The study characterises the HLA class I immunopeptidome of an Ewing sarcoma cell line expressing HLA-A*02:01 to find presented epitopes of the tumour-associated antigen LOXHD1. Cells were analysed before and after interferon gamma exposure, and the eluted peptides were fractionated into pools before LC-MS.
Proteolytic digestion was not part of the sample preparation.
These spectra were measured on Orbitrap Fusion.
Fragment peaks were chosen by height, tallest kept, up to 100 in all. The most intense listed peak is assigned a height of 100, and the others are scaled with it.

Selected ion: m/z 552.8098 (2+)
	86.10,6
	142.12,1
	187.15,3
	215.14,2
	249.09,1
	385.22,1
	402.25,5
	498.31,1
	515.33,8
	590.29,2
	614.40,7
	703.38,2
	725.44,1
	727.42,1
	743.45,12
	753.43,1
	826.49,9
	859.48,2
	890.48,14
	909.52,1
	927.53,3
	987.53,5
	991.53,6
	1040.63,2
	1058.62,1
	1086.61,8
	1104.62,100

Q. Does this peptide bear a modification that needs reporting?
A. Modified: yes (oxidation on M3).

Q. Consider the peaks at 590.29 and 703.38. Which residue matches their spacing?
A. Spacing 113.09 -> leucine or isoleucine (L/I), residue mass 113.08.

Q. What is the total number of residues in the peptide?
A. It has 9 residues.

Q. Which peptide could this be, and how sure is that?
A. LTM[Oxidation]EVIRQV (confidence 99%)

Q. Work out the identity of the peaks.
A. 402.25 [y3]; 515.33 [y4]; 614.40 [y5]; 743.45 [y6]; 890.48 [y7]; 991.53 [y8]; 215.14 [b2]; 590.29 [b5]; 703.38 [b6]; 859.48 [b7]; 987.53 [b8]; 385.22 [y3-NH3]; 498.31 [y4-NH3]; 725.44 [y6-H2O]; 826.49 [y7-CH4SO]; 927.53 [y8-CH4SO]; 187.15 [a2]; 1104.62 [parent]; 86.10 [imm L/I]

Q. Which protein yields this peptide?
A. NF-kappa-B inhibitor alpha (NFKBIA, P25963), residues 89 to 97.